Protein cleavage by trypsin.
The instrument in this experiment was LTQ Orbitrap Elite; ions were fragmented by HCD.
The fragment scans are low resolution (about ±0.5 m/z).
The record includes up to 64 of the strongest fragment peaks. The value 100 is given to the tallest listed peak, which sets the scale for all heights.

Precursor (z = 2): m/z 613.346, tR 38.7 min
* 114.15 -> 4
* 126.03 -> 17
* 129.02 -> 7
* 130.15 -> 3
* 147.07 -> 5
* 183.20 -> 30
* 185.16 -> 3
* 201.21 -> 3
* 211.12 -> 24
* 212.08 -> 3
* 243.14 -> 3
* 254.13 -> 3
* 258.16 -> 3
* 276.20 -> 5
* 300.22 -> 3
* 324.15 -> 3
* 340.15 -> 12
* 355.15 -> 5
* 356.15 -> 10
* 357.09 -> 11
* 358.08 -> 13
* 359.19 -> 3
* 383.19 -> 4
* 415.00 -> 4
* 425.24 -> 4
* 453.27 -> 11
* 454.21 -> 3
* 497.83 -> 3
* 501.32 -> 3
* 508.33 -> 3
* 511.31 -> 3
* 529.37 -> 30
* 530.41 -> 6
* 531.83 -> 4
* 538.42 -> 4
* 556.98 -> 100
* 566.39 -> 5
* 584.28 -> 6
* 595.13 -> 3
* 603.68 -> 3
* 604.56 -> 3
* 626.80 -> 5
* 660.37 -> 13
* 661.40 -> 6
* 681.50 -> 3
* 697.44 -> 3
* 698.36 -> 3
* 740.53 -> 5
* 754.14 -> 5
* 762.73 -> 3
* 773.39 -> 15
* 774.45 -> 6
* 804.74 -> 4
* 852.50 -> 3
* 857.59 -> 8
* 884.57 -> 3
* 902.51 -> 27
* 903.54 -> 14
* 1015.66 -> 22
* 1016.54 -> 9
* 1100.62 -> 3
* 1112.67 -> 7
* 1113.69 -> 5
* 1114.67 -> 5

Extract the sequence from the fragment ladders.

Precursor (2+) at m/z 613.346: neutral mass 1224.677 Da.

Series: y; read from: C-terminus; start: water plus a proton (19.018):
y1 147.07: +128.05 = K/Q
y2 276.20: +129.13 = E
y(n) 529.37: +253.17 = a gap that fits P + R (order open)
y(n) 660.37: +131.00 = M
y(n) 773.39: +113.02 = L/I
y(n) 902.51: +129.12 = E
y(n) 1015.66: +113.15 = L/I
y(n) 1112.67: +97.01 = P
From the last y ion to the intact peptide (MH+): 113.01 = L/I

b ions, from the N-terminus, starting at a proton (1.007):
b2 211.12: +210.11 = a gap that fits L/I + P (order open)
b3 324.15: +113.03 = L/I
b4 453.27: +129.12 = E
b5 566.39: +113.12 = L/I
b6 697.44: +131.05 = M

Reading, N- to C-terminus: LPLELM[gap 253.17]E(K/Q) (unresolved stretches are given as masses). L is written for L/I.

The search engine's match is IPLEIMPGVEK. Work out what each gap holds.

PGV accounts for the 253.17 gap (calc. 253.143).
The peptide's calculated mass is 1224.679 Da.

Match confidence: 99%
Peaks accounted for:
mz,ion
147.07,y1+
183.20,a2+
211.12,b2+
258.16,y2-H2O+
276.20,y2+
324.15,b3+
425.24,a4+
453.27,b4+
454.21,b4+ 13C
508.33,y9++
511.31,y5-H2O+
529.37,y5+
530.41,y5+ 13C
538.42,a5+
556.98,y10++
566.39,b5+
660.37,y6+
661.40,y6+ 13C
697.44,b6+
773.39,y7+
774.45,y7+ 13C
884.57,y8-H2O+
902.51,y8+
903.54,y8+ 13C
1015.66,y9+
1016.54,y9+ 13C
1112.67,y10+
1113.69,y10+ 13C